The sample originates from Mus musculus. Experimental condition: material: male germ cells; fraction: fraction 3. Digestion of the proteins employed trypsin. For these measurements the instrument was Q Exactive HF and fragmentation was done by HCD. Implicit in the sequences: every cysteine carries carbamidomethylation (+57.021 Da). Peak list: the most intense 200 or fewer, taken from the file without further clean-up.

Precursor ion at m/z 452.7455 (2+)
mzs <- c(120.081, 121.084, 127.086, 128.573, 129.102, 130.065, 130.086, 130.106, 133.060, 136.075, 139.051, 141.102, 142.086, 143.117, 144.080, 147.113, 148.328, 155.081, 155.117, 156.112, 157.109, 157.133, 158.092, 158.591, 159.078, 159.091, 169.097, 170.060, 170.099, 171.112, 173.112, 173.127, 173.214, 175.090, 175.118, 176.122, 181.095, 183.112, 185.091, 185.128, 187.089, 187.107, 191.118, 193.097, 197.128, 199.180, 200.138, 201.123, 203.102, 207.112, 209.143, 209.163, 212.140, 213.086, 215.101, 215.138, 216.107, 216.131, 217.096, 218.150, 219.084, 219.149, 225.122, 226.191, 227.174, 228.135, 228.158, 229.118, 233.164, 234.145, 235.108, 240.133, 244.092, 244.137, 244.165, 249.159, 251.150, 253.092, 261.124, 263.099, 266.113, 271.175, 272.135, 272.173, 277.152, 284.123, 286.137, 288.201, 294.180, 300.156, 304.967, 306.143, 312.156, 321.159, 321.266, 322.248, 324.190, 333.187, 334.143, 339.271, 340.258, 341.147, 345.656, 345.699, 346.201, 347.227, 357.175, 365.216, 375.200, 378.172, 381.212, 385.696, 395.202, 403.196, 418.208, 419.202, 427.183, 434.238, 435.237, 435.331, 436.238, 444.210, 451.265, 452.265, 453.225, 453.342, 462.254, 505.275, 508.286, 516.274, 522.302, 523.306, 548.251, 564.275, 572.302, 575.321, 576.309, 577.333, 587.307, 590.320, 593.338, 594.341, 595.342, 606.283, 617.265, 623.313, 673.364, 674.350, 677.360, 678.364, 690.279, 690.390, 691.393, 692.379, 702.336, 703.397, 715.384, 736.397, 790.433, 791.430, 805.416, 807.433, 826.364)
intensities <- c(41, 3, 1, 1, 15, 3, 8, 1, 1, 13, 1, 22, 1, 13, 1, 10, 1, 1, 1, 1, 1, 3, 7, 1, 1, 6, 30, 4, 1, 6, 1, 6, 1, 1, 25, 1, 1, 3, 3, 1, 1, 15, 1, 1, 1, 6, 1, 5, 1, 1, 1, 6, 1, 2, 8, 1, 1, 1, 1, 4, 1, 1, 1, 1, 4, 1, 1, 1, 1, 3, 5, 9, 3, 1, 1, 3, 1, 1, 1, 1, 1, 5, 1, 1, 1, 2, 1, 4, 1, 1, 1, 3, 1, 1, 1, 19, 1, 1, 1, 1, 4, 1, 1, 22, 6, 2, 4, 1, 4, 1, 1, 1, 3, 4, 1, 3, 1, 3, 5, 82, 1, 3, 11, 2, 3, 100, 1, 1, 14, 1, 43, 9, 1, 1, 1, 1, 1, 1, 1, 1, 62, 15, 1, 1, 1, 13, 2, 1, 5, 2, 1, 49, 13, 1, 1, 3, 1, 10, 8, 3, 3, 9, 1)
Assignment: VDPAAYLR (almost certain)
PTMs: none | Mass error: -5.5 ppm | Matched intensity: 35% | Bonds covered: 6 of 7 | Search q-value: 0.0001 | Precursor neutral mass: 903.476 Da
What each peak is: 136.075 -> Imm-Y | 157.109 -> y1-H2O | 158.092 -> y1-NH3 | 175.118 -> y1 | 176.122 -> y1 isotope | 187.107 -> a2 | 215.101 -> b2 | 216.107 -> b2 isotope | 240.133 -> int(PAA) | 271.175 -> y2-NH3 | 284.123 -> int(DPA) | 288.201 -> y2 | 306.143 -> int(AAY) | 312.156 -> b3 | 345.699 -> y6 2+ | 346.201 -> y6 2+ isotope | 403.196 -> int(PAAY) | 434.238 -> y3-NH3 | 505.275 -> y4-NH3 | 522.302 -> y4 | 523.306 -> y4 isotope | 576.309 -> y5-NH3 | 593.338 -> y5 | 594.341 -> y5 isotope | 595.342 -> y5 2nd isotope | 673.364 -> y6-NH3 | 690.390 -> y6 | 691.393 -> y6 isotope | 805.416 -> y7